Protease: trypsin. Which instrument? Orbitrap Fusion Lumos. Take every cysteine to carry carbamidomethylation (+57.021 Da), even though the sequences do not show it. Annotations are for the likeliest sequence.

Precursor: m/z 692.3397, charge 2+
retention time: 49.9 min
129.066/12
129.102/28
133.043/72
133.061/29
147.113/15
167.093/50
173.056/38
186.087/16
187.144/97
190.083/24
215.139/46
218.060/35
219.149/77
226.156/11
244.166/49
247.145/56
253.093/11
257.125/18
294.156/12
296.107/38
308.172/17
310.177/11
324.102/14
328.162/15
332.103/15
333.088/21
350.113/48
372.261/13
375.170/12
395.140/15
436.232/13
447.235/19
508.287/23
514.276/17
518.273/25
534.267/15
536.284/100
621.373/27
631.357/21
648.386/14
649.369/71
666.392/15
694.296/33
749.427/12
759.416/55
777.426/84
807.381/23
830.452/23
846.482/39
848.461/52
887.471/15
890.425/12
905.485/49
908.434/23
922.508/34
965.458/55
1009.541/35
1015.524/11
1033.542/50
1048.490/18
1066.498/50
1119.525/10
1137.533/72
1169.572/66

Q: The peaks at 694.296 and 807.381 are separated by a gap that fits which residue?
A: The gap comes to 113.085. The residue that fits is leucine or isoleucine (L/I), residue mass 113.084.

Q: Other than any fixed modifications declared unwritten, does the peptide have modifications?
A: None to report.

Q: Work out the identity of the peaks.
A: y1 = 147.113, y2 = 310.177, y3 = 447.235, y4 = 534.267, y5 = 694.296, y6 = 807.381, y7 = 908.434, y8 = 965.458, y9 = 1066.498, y10 = 1137.533, b2 = 247.145, y1-H2O = 129.102, y7-H2O = 890.425, y9-H2O = 1048.490, y10-H2O = 1119.525, a2 = 219.149, internal TLC = 375.170, Imm-C(cam) = 133.043

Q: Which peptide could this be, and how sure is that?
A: {"VFATGTLCSHYK": 0.99}

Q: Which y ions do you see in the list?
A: y1, y2, y3, y4, y5, y6, y7, y8, y9 and y10.